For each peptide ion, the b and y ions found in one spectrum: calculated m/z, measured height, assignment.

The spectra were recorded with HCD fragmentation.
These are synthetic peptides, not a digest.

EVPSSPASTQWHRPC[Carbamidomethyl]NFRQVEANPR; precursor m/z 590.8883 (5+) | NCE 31
875.754,62 "y22+++"
846.744,53 "y21+++"
817.733,100 "y20+++"
813.421,3 "y7"
785.382,40 "y19+++"
761.703,52 "y18+++"
756.024,6 "b19+++"
744.362,10 "y12++"
732.692,19 "y17+++"
699.010,31 "y16+++"
656.324,57 "y15+++"
594.297,44 "y14+++"
586.294,4 "y5"
548.611,10 "y13+++"
457.252,7 "y4"
272.172,2 "y2"
229.118,32 "b2"
175.119,3 "y1"

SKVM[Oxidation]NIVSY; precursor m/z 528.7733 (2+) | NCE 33
875.466,8 "b8"
788.433,24 "b7"
689.365,37 "b6"
595.309,1 "y5"
576.281,22 "b5"
462.238,8 "b4"
438.236,8 "b8++"
368.182,2 "y3"
345.186,5 "b6++"
315.203,4 "b3"
288.644,3 "b5++"
269.113,100 "y2"
216.134,6 "b2"
182.081,92 "y1"

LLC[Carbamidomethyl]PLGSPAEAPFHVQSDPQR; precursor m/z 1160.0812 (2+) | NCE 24
1932.956,12 "y18"
1919.932,23 "b18"
1722.819,9 "y16"
1665.798,5 "y15"
1589.814,7 "b15"
1578.766,39 "y14"
1490.746,8 "b14"
1410.676,5 "y12"
1281.633,14 "y11"
1210.596,35 "y10"
1109.566,12 "b11"
1046.997,51 "y19++"
1038.529,12 "b10"
966.982,76 "y18++"
966.475,9 "y8"
861.913,7 "y16++"
833.403,5 "y15++"
829.416,7 "y7"
789.887,11 "y14++"
741.396,25 "b7"
730.348,16 "y6"
654.364,6 "b6"
602.289,6 "y5"
597.343,6 "b5"
515.257,5 "y4"
400.230,100 "y3"
387.206,15 "b3"
175.119,5 "y1"

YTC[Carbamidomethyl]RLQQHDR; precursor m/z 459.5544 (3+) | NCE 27
950.451,1 "b7"
822.393,2 "b6"
694.334,2 "b5"
683.322,3 "y5"
607.296,100 "y9++"
601.772,2 "b9++"
556.773,71 "y8++"
555.263,7 "y4"
476.757,3 "y7++"
427.205,7 "y3"
291.129,1 "b4++"
290.146,2 "y2"
265.118,8 "b2"
214.106,2 "y3++"
175.119,8 "y1"

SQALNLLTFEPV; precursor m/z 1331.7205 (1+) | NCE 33
988.546,6 "b9"
841.478,8 "b8"
740.430,13 "b7"
705.382,8 "y6"
627.346,100 "b6"
592.298,19 "y5"
514.262,46 "b5"
491.250,17 "y4"
400.219,39 "b4"
287.135,90 "b3"
216.098,54 "b2"
215.139,41 "y2"
118.086,4 "y1"

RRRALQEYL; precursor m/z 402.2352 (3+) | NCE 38
455.770,77 "b7++"
391.249,82 "b6++"
327.220,54 "b5++"
270.677,11 "b4++"
235.159,9 "b3++"
157.108,6 "b2++"
132.102,100 "y1"

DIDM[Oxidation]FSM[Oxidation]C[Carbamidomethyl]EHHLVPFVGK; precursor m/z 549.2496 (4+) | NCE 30
852.405,79 "y14++"
778.871,67 "y13++"
718.257,16 "b11++"
661.837,19 "y11++"
655.960,31 "y16+++"
646.392,17 "y6"
617.618,10 "y15+++"
568.606,16 "y14+++"
547.324,100 "y5"
517.301,5 "y9++"
450.271,9 "y4"
448.771,6 "y8++"
344.145,7 "b3"
303.203,30 "y3"
274.166,39 "y5++"
229.118,44 "b2"
204.134,48 "y2"
147.113,29 "y1"

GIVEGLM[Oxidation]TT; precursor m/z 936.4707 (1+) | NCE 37
667.297,1 "y6"
569.329,7 "b6"
481.233,2 "y4"
456.245,45 "b5"
399.224,30 "b4"
368.149,36 "y3"
270.181,42 "b3"
221.113,7 "y2"
171.113,100 "b2"
120.066,7 "y1"

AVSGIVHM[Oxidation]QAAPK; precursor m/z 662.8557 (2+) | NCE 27
1154.599,24 "y11"
1081.546,59 "b11"
1067.567,8 "y10"
1010.509,17 "b10"
939.472,4 "b9"
897.461,45 "y8"
811.413,5 "b8"
798.393,49 "y7"
664.378,13 "b7"
661.334,21 "y6"
627.337,12 "y12++"
589.803,2 "b12++"
577.803,100 "y11++"
541.277,2 "b11++"
534.287,21 "y10++"
527.319,10 "b6"
514.298,8 "y5"
505.758,7 "b10++"
470.239,2 "b9++"
449.234,12 "y8++"
428.250,32 "b5"
399.700,5 "y7++"
386.240,5 "y4"
315.203,16 "y3"
315.166,15 "b4"
258.145,11 "b3"
244.166,97 "y2"
171.113,20 "b2"
147.113,4 "y1"

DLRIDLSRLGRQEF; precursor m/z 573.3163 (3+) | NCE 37
813.446,2 "b7"
749.394,16 "y6"
726.414,7 "b6"
712.410,1 "b12++"
667.365,27 "y11++"
648.381,7 "b11++"
636.310,16 "y5"
613.330,50 "b5"
610.823,16 "y10++"
570.330,6 "b10++"
553.309,100 "y9++"
541.819,2 "b9++"
498.303,23 "b4"
496.767,5 "y8++"
485.277,10 "b8++"
453.251,2 "y7++"
407.227,1 "b7++"
385.219,11 "b3"
375.201,2 "y6++"
307.169,2 "b5++"
295.129,1 "y2"
290.148,1 "y4++"
249.655,1 "b4++"
229.118,8 "b2"
166.086,24 "y1"